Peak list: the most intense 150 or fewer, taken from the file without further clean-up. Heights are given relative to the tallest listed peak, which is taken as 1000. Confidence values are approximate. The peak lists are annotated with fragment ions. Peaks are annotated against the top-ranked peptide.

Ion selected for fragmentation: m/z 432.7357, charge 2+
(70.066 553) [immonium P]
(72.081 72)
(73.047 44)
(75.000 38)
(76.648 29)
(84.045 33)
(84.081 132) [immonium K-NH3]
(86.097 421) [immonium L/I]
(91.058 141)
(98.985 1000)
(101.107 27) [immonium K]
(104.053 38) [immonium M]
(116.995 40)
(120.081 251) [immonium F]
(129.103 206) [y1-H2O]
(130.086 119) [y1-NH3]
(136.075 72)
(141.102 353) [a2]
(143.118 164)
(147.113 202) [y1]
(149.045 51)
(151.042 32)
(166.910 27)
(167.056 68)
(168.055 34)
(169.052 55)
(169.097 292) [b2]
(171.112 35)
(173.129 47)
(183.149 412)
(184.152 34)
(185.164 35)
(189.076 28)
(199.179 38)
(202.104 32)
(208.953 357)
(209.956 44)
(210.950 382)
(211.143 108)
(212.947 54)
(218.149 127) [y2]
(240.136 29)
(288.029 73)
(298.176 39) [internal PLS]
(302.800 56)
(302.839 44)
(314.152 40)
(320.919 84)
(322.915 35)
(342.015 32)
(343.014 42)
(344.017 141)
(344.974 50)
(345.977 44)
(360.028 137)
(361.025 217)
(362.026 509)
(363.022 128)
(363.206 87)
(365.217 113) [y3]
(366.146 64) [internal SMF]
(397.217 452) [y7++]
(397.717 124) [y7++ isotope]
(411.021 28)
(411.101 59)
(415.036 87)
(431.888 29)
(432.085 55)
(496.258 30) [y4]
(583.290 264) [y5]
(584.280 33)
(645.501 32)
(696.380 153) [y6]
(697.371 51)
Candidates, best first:
  APLSMFAK (prob. 0.99)
Mods: none; Chemical formula: C40H65N9O10S; Theoretical neutral mass: 863.4575 Da; Explained intensity: 41%; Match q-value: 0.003; Protein match: Transcription initiation factor TFIID subunit 2 (Taf2, B9EJX5)

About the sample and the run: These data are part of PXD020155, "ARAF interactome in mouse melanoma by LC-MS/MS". Species of origin: Mus musculus. The sample: strain: NRAS-mutated mouse melanoma cells; material: cultured melanoma cells; medium: HAM F-12 with 10% fetal bovine serum; extract: anti-ARAF immunoprecipitation, on-bead tryptic digest. Protein digestion was performed with trypsin. The mass spectrometer used was Q Exactive HF-X, with HCD as the fragmentation method.